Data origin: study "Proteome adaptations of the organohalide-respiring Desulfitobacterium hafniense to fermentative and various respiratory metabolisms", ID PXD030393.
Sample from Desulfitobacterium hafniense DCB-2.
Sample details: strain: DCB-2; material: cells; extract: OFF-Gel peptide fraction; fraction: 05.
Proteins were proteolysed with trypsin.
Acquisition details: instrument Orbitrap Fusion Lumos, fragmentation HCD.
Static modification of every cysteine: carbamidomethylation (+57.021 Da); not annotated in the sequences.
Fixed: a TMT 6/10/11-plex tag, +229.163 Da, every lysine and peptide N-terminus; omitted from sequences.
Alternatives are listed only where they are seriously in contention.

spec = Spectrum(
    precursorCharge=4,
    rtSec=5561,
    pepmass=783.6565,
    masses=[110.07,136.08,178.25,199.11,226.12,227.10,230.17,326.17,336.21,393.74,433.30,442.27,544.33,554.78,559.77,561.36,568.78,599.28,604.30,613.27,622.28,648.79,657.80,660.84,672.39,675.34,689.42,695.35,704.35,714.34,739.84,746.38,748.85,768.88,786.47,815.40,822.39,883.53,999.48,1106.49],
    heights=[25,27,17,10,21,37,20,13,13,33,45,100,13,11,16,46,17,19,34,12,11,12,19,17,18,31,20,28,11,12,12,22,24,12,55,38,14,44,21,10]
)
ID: ACVDACP(+15.99)SHAISFVPEVYPPQQGK (0.35)
Observed mass: 3130.597 Da
Identified fragments: 433.30 y2+, 561.36 y3+, 689.42 y4+, 786.47 y5+, 393.74 y5++, 883.53 y6+, 442.27 y6++, 675.34 b4+, 746.38 b5+, 1106.49 b8+, 622.28 b9++, 657.80 b10++, 714.34 b11++, 544.33 y3-NH3+, 672.39 y4-NH3+, 613.27 b9-H2O++, 648.79 b10-H2O++, 748.85 b12-H2O++, 822.39 b13-H2O++, 199.11 int PE-CO, 226.12 int PQ, 227.10 int PE, 326.17 int VPE, 110.07 Imm-H, 136.08 Imm-Y, 230.17 tag ion